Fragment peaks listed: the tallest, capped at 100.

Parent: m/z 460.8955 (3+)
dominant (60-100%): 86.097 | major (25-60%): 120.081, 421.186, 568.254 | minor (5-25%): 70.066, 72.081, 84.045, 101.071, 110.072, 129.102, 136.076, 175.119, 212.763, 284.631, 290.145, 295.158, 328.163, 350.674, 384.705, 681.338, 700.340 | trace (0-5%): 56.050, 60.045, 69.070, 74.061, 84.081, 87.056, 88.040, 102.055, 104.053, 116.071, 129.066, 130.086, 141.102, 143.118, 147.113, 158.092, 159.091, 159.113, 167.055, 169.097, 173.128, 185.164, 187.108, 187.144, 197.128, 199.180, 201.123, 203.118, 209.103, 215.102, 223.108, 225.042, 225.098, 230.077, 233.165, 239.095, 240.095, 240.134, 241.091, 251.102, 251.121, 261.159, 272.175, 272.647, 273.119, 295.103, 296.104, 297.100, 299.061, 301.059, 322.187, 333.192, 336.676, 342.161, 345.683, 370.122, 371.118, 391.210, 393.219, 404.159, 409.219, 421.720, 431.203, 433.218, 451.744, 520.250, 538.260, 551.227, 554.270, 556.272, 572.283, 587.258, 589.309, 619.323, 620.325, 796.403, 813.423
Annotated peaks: 86.10 -> imm L/I | 568.25 -> y4 | 120.08 -> imm F | 421.19 -> y3 | 175.12 -> y1 | 700.34 -> b6 | 84.05 -> imm Q-NH3 | 136.08 -> imm Y | 681.34 -> y5 | 101.07 -> imm Q | 290.15 -> y2 | 110.07 -> imm H | 284.63 -> y4 2+ | 350.67 -> b6 2+ | 233.17 -> internal IF-CO | 322.19 -> b3 | 572.28 -> b5 | 104.05 -> imm M | 554.27 -> b5-H2O | 409.22 -> b4 | 273.12 -> y2-NH3 | 209.10 -> internal AH | 261.16 -> internal IF | 342.16 -> b6-NH3 2+ | 813.42 -> b7 | 60.05 -> imm S | 223.11 -> internal SY-CO | 88.04 -> imm D | 404.16 -> y3-NH3 | 225.10 -> internal HS | 251.10 -> internal SY | 391.21 -> b4-H2O | 551.23 -> y4-NH3 | 796.40 -> b7-NH3 | 158.09 -> y1-NH3
Call: LAHSYQIFMDR (very high, 99%)
Molecular formula: C62H93N17O17S
Calculated mass: 1379.6656 Da
Precursor mass error: -0.7 ppm
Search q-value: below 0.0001
Protein's organism: Cryptococcus neoformans
Measured neutral mass: 1379.665 Da

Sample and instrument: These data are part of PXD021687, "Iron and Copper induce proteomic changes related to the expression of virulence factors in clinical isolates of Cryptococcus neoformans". Sample: Cryptococcus neoformans VNI. Recorded for this sample: strain: clinical isolate 2807 (VNI); material: cytoplasmic protein extract of yeast cells; medium: minimal medium. enzyme=trypsin. Run on Q Exactive HF.